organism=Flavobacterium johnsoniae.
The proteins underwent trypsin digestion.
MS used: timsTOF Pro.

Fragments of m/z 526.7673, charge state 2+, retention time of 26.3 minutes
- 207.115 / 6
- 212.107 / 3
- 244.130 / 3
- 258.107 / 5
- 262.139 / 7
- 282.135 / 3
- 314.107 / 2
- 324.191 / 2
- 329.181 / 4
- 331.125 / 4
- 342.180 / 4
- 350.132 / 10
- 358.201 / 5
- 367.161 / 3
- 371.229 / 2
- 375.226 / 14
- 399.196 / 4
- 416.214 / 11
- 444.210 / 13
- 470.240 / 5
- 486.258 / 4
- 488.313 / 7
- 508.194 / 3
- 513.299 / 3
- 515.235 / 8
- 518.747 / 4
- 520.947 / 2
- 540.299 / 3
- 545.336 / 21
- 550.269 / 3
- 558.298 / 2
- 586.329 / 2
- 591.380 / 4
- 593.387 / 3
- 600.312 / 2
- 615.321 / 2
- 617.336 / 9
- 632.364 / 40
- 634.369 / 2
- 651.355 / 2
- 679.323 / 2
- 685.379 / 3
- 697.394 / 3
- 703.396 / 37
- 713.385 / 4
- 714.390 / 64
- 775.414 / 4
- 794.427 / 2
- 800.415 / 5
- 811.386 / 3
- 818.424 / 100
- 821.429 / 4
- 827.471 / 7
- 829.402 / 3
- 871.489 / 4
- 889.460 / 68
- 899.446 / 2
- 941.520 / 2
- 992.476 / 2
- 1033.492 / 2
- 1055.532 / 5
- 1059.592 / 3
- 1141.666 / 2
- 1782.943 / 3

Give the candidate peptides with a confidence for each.
#1 YADASGLLDK (prob. 0.99)

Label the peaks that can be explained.
a2 = 207.115, y2-H2O = 244.130, int. ADA = 258.107, y2 = 262.139, int. ASGL = 329.181, int. DASG = 331.125, b3 = 350.132, y3-NH3 = 358.201, int. SGLL = 371.229, y3 = 375.226, y4 = 488.313, b5 = 508.194, y5 = 545.336, y6 = 632.364, y7-H2O = 685.379, y7 = 703.396, y8-H2O = 800.415, y8 = 818.424, y9 = 889.460

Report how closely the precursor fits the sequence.
We calculate m/z 526.7666, so the error is +1.4 ppm.

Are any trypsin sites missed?
No, none.

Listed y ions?
y2, y3, y4, y5, y6, y7, y8 and y9.